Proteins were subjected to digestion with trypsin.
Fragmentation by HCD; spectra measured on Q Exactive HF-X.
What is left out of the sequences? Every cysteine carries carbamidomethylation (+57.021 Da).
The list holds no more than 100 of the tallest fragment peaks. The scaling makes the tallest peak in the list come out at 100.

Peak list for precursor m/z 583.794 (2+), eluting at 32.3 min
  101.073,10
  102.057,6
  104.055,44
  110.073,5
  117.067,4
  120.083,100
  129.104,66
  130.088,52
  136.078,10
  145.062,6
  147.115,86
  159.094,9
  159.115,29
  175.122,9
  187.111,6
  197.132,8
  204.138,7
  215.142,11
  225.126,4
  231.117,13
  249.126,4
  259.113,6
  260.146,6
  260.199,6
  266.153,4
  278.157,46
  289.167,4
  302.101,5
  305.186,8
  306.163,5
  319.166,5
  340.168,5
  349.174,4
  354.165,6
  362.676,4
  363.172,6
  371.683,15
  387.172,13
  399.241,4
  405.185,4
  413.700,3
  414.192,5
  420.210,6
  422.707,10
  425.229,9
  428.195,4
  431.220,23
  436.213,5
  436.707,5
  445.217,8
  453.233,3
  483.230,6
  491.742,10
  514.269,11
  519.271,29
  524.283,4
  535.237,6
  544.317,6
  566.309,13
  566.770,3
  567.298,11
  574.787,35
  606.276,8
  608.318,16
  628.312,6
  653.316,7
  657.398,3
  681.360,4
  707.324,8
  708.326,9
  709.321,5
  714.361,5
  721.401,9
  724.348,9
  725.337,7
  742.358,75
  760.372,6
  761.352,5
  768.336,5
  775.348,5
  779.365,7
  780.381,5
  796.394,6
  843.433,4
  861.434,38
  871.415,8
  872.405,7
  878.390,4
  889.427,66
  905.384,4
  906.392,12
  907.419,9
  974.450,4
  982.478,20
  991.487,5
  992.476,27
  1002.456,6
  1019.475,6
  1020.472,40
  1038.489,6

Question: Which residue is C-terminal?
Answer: Lysine (K)

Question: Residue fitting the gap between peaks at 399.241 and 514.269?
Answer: The gap amounts to 115.028; the matching residue is aspartate (D) at residue mass 115.027.

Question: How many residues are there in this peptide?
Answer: A total of 9 residues.

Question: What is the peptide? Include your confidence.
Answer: ELRDNNFMK
Probability: 99%

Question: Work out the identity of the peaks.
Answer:
a1	102.057
M immonium	104.055
F immonium	120.083
y1-H2O	129.104
y1-NH3	130.088
y1	147.115
a2	215.142
b2-H2O	225.126
b4-NH3++	249.126
y2-H2O	260.146
y2	278.157
b6-H2O++	362.676
b6-NH3++	363.172
b6++	371.683
b3	399.241
y3	425.229
b7-H2O++	436.213
b7-NH3++	436.707
b7++	445.217
b4	514.269
y8++	519.271
precursor-H2O++	574.787
b5	628.312
y5	653.316
a6	714.361
b6-H2O	724.348
b6-NH3	725.337
b6	742.358
a7	861.434
b7-H2O	871.415
b7-NH3	872.405
b7	889.427
y7-NH3	907.419
a8	992.476
b8-H2O	1002.456
b8	1020.472